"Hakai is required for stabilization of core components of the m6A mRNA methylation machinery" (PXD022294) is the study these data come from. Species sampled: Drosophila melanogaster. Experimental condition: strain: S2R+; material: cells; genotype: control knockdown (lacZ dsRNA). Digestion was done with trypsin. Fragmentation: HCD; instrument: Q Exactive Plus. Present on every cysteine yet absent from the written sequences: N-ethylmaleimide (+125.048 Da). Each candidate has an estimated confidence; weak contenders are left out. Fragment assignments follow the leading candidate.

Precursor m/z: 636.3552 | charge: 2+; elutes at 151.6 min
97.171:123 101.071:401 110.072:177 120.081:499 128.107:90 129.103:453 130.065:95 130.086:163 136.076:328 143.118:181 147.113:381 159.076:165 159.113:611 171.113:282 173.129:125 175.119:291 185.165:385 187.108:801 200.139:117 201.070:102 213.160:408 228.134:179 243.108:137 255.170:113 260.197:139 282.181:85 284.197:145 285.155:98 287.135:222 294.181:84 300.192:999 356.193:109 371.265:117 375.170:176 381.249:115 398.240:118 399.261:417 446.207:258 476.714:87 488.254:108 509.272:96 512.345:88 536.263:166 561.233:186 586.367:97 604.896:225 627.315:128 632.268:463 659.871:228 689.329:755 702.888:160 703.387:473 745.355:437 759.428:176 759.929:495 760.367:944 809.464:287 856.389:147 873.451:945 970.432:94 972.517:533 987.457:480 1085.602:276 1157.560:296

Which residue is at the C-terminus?
K, that is, lysine.

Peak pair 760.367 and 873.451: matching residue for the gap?
The spacing of 113.084 matches leucine or isoleucine (L/I), whose residue mass is 113.084.

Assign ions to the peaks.
129.103: y1-H2O, 130.086: y1-NH3, 147.113: y1, 159.113: a2, 185.165: int. VI-CO, 187.108: b2, 213.160: int. VI, 260.197: y2, 282.181: b3-H2O, 300.192: b3, 371.265: a4, 381.249: b4-H2O, 399.261: b4, 488.254: y3, 512.345: b5, 689.329: y6, 760.367: y7, 873.451: y8, 972.517: y9, 1085.602: y10

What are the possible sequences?
SVIVLAGGSCLK (prob. 0.99)
Probably co-isolated: LGLNQLADACK (2+, m/z 635.82): 171.113: b2, 284.197: b3, 375.170: y2, 398.240: b4, 446.207: y3, 561.233: y4, 632.268: y5, 745.355: y6, 987.457: y8, 1157.560: y10